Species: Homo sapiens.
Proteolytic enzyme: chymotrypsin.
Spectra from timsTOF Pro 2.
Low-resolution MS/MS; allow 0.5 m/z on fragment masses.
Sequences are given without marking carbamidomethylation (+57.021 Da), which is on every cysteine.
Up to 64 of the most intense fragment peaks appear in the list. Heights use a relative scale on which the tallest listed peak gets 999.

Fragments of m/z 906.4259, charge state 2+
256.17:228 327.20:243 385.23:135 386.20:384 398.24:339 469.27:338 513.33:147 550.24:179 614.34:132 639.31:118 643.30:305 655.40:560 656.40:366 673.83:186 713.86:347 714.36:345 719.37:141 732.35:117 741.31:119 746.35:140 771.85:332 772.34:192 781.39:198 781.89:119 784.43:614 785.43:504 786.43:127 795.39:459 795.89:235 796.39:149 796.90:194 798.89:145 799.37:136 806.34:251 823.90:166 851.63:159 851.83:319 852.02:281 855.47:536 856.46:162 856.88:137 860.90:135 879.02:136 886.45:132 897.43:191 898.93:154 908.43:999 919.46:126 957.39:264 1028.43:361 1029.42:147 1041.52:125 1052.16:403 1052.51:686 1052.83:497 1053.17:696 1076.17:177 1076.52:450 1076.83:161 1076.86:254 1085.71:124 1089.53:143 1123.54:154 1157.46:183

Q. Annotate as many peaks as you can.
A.
386.20 → y3 +YGF
643.30 → y5 +EQ
772.34 → y6 +E
957.39 → y9 +GGA
1028.43 → y10 +A
1157.46 → y11 +E
714.36 → y14++ +KAA
771.85 → y15++ +D
385.23 → b4
513.33 → b5 +K
655.40 → b7 +AA
784.43 → b8 +E
855.47 → b9 +A
713.86 → b15++
795.39 → b16++ +Y
823.90 → b17++ +G
897.43 → parent-H2O++
856.46 → b9 isotope
1029.42 → y10 isotope

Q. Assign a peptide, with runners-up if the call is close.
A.
1) AVVDKAAEAGGAEEQYGF (prob. 99%)